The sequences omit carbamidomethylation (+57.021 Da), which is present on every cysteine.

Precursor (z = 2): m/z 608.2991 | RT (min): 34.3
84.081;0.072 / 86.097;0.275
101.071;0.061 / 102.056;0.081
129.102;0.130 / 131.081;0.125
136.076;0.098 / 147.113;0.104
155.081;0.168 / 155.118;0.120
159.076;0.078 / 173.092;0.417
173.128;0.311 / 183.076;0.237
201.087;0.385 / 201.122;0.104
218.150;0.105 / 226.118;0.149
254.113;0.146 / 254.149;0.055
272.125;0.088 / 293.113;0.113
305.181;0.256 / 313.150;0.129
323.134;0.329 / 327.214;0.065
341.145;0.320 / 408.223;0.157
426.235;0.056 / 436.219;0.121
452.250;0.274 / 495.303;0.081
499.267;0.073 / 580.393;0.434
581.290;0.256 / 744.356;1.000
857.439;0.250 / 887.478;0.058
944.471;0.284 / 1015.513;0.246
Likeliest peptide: EAASIYEFSAK
Est. probability: 0.99
Theoretical neutral mass: 1214.5819 Da
Error: +1.4 ppm
Explained intensity: 70%
Cleavages seen: 9 of 10
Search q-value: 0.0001
From protein: Glutathione peroxidase (PSYICH_LOCUS2351, A0A9P0CJH2)
Observed mass: 1214.584 Da
Annotated peaks: 84.081 is imm K-NH3, 86.097 is imm L/I, 102.056 is a1, 129.102 is y1-H2O, 131.081 is int(AS-CO), 136.076 is imm Y, 147.113 is y1, 159.076 is int(AS), 173.092 is a2, 183.076 is b2-H2O, 201.087 is b2, 201.122 is y2-NH3, 218.150 is y2, 254.113 is b3-H2O, 272.125 is b3, 293.113 is int(YE), 305.181 is y3, 341.145 is b4-H2O, 452.250 is y4, 581.290 is y5, 744.356 is y6, 857.439 is y7, 944.471 is y8, 1015.513 is y9

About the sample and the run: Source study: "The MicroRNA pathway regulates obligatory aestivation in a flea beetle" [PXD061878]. Organism(s): Psylliodes chrysocephalus. Conditions of this sample: material: whole body, adult females (pool of 4). The proteins were cleaved with trypsin. The fragmentation method was HCD, and the measurements were made on Q Exactive.